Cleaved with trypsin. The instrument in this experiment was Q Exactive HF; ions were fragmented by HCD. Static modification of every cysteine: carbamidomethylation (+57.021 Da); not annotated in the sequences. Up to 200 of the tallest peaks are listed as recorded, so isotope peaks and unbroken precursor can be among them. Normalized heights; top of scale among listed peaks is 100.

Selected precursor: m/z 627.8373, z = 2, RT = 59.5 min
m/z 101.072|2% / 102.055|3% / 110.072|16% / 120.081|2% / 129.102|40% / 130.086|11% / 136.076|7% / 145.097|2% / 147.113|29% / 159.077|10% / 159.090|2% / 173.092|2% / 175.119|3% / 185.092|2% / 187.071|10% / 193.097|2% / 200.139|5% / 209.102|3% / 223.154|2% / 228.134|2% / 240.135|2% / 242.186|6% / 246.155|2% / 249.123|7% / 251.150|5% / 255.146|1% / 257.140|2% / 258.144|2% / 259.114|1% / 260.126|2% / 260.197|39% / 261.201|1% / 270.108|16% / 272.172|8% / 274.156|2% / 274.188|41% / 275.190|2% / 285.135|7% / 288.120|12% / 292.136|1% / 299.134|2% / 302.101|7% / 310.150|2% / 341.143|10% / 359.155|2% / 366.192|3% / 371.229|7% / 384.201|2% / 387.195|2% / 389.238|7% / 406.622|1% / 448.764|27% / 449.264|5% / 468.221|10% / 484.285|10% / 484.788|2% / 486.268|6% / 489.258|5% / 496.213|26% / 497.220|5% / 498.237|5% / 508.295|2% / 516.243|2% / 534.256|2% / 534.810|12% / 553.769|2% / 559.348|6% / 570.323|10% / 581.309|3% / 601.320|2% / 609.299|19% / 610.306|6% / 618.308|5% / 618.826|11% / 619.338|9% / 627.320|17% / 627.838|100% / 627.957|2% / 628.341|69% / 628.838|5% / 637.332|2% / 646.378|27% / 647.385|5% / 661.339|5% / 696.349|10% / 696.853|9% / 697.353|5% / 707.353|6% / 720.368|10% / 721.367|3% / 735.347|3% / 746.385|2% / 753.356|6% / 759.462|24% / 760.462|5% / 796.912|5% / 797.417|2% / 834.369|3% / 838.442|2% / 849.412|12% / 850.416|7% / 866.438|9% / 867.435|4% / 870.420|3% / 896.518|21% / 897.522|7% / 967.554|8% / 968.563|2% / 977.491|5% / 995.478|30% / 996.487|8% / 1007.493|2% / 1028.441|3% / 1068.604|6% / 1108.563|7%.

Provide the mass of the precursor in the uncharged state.
Computed: 1253.660 Da. Method: (m/z − 1.00728) × 2.

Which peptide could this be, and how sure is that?
DATAHISGIELK (confidence 99%)

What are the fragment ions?
102.06 is imm(E), 110.07 is imm(H), 129.10 is y1-H2O, 130.09 is y1-NH3, 145.10 is internal AT-CO, 147.11 is y1, 159.08 is a2, 173.09 is internal AT, 187.07 is b2, 209.10 is internal AH, 223.15 is internal HI-CO, 240.14 is internal ISG-H2O, 242.19 is y2-H2O, 251.15 is internal HI, 258.14 is internal ISG, 260.13 is a3, 260.20 is y2, 261.20 is y2 isotope, 270.11 is b3-H2O, 288.12 is b3, 310.15 is internal TAH, 341.14 is b4-H2O, 359.16 is b4, 371.23 is y3-H2O, 389.24 is y3, 448.76 is y8++, 449.26 is y8++ isotope, 468.22 is a5, 484.29 is y9++, 484.79 is y9++ isotope, 496.21 is b5, 497.22 is b5 isotope, 498.24 is b10++, 534.81 is y10++, 559.35 is y5, 570.32 is y11++, 609.30 is b6, 610.31 is b6 isotope, 618.83 is precursor-H2O++, 627.84 is precursor++, 628.34 is precursor++ isotope, 628.84 is precursor++ 2nd isotope, 646.38 is y6, 647.39 is y6 isotope, 735.35 is b8-H2O, 753.36 is b8, 759.46 is y7, 760.46 is y7 isotope, 838.44 is a9, 866.44 is b9, 867.44 is b9 isotope, 896.52 is y8, 897.52 is y8 isotope, 967.55 is y9, 968.56 is y9 isotope, 995.48 is b10, 996.49 is b10 isotope, 1068.60 is y10, 1108.56 is b11

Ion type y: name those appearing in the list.
y1, y2, y3, y5, y6, y7, y8, y9, y10 and y11.

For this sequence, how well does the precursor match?
Calculated m/z: 627.8381; error: -1.2 ppm.